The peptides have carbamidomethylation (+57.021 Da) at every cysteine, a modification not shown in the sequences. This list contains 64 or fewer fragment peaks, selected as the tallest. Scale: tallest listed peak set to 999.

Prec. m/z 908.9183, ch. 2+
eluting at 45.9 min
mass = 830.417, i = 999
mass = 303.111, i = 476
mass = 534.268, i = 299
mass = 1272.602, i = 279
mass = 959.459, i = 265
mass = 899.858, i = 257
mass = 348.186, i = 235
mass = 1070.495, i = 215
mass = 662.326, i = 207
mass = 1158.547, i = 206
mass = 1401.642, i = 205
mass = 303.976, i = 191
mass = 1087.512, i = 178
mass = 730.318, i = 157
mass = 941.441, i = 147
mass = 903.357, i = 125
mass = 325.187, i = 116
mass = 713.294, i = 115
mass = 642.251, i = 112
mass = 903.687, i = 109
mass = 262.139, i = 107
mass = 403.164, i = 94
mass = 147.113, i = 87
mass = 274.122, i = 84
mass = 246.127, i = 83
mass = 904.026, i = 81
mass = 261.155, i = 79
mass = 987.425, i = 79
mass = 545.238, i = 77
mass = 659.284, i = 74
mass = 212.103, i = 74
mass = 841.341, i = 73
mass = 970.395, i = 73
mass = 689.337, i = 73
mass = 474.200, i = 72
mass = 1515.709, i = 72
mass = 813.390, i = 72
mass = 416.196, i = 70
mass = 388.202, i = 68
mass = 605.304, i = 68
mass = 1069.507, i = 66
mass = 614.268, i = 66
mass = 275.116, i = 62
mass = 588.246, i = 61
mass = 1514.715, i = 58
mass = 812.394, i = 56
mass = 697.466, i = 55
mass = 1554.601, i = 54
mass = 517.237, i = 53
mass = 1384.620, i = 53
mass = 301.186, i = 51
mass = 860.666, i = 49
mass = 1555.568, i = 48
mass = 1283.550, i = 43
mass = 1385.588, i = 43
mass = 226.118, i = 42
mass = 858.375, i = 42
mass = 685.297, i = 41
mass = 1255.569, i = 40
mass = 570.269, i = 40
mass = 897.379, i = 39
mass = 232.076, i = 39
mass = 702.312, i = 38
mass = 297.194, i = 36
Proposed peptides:
#1 AACLENAQEPAGAWSNK (prob. 99%)
Mods: only the fixed ones
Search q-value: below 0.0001
Protein match: Vigilin (HDLBP, A0A3Q1NND0)
Species: Bos taurus
Order not shown by the fragments: A1-C3, P10-A11
Peak annotations: 147.113 y(1), 261.155 y(2), 348.186 y(3), 534.268 y(4), 605.304 y(5), 662.326 y(6), 830.417 y(8), 959.459 y(9), 1087.512 y(10), 1158.547 y(11), 1272.602 y(12), 1401.642 y(13), 1514.715 y(14), 303.111 b(3), 416.196 b(4), 545.238 b(5), 659.284 b(6), 730.318 b(7), 858.375 b(8), 987.425 b(9), 1283.550 b(13), 517.237 y(4)-NH3, 812.394 y(8)-H2O, 813.390 y(8)-NH3, 941.441 y(9)-H2O, 1069.507 y(10)-H2O, 1070.495 y(10)-NH3, 1255.569 y(12)-NH3, 1384.620 y(13)-NH3, 642.251 b(6)-NH3, 713.294 b(7)-NH3, 841.341 b(8)-NH3, 970.395 b(9)-NH3, 275.116 a(3), 388.202 a(4), 226.118 PAG internal, 232.076 AC internal, 246.127 CL-CO internal, 274.122 CL internal, 403.164 CLE internal, 474.200 ACLE internal, 570.269 PAGAWS internal, 1515.709 y(14) isotope

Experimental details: The specimen is from Bos taurus. Conditions of this sample: material: testes parenchyma. Digestion of the proteins employed trypsin. MS/MS on Q Exactive, fragmentation by HCD.